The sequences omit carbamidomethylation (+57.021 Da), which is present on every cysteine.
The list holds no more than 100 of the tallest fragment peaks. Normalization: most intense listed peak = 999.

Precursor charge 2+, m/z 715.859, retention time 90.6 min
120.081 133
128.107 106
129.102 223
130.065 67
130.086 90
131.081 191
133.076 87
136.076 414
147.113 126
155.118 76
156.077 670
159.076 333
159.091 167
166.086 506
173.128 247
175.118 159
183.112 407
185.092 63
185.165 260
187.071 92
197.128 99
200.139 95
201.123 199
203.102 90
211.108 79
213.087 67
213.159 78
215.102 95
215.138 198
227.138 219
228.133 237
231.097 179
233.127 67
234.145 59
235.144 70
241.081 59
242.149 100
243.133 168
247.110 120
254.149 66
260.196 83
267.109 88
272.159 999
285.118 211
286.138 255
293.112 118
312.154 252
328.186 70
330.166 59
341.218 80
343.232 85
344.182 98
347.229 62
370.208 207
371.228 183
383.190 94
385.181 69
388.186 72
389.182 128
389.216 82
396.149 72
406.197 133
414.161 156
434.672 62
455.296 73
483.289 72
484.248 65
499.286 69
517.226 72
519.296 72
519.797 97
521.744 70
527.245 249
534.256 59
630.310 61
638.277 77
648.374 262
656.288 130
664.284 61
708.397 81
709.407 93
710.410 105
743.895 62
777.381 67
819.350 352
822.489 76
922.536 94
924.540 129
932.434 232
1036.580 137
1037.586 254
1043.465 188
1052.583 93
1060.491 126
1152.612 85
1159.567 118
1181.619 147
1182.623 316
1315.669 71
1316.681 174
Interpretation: SALVQIYELEEH (confident, 99%)
Modifications: none
Chemical formula: C64H99N15O22
Matched intensity: 36%
Bonds covered: 10 of 11
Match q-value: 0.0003
Source protein: 5'-AMP-activated protein kinase subunit gamma-1 (PRKAG1, P54619)
Species: Homo sapiens
Neutral mass: 1429.703 Da
Specificity: one end was not made by the enzyme
Assignments: {"y1": 156.077, "y2": 285.118, "y3": 414.161, "y4": 527.245, "y5": 656.288, "y6": 819.350, "y7": 932.434, "y8": 1060.491, "y9": 1159.567, "b2": 159.076, "b3": 272.159, "b4": 371.228, "b5": 499.286, "y2-H2O": 267.109, "y3-H2O": 396.149, "y5-H2O": 638.277, "y8-NH3": 1043.465, "y8-H2O++": 521.744, "b3-H2O": 254.149, "a2": 131.081, "a4": 343.232, "internal LVQ": 341.218, "internal IYE-H2O": 388.186, "internal IYE": 406.197, "internal QIYE": 534.256, "immonium Y": 136.076}

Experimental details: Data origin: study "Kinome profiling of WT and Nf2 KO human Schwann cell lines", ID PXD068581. Organism: Homo sapiens. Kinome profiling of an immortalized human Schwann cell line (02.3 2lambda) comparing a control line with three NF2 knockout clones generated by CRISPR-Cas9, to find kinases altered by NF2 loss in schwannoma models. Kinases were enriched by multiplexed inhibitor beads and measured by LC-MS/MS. Cell lysates (1 mg protein) enriched on multiplexed kinase inhibitor beads (MIB), eluted, reduced, alkylated, trypsin digested, desalted; nanoLC C18 120-min gradient, Orbitrap data-dependent HCD MS/MS. Recorded for this sample: strain: hTERT ipn02.3 2lambda Schwann cell line; material: cultured Schwann cells; genotype: NF2 knockout; clone: NF2 knockout clone 3; medium: DMEM with 10% fetal bovine serum; extract: multiplexed kinase inhibitor bead (MIB) enrichment. The proteins underwent trypsin digestion. MS2 spectra: HCD, acquired on Q Exactive HF.